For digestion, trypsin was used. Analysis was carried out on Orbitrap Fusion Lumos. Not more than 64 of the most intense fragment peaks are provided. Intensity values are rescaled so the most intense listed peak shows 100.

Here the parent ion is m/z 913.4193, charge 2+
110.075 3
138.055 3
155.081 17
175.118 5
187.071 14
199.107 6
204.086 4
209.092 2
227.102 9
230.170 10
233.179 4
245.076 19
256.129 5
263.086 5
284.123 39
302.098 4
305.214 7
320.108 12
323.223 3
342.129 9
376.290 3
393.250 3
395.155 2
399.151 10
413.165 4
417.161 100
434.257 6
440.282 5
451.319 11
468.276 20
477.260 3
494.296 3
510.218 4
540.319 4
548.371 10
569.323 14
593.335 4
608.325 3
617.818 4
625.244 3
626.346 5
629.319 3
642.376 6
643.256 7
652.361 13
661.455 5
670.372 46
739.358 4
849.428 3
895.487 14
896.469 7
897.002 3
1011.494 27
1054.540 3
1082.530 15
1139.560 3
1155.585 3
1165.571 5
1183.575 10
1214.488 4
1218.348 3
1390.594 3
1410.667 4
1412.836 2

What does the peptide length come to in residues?
It contains 14 residues.

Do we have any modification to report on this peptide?
Yes, as follows: a TMTpro tag on the N-terminus.

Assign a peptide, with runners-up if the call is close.
[TMTpro]-YTTPEDATPEPGED (99%)

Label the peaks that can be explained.
ion	m/z
int. PG	155.081
int. DA	187.071
int. TP	199.107
int. PE-H2O	209.092
int. PE	227.102
y2-H2O	245.076
y2	263.086
int. EPG	284.123
y3-H2O	302.098
cleaved tag	305.214
y3	320.108
int. PED	342.129
y4-H2O	399.151
int. PEDA	413.165
y4	417.161
a1	440.282
b1	468.276
int. PEPGE	510.218
b2	569.323
y6-H2O	625.244
a3	642.376
y6	643.256
b3-H2O	652.361
b3	670.372
b5	896.469
b6	1011.494
a7	1054.540
b7	1082.530
a8	1155.585
b8-H2O	1165.571
b8	1183.575

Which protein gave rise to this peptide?
Guanine nucleotide-binding protein G(s) subunit alpha isoforms XLas (Gnas, Q6R0H7), residues 1057 to 1070.

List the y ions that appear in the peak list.
y2, y3, y4 and y6.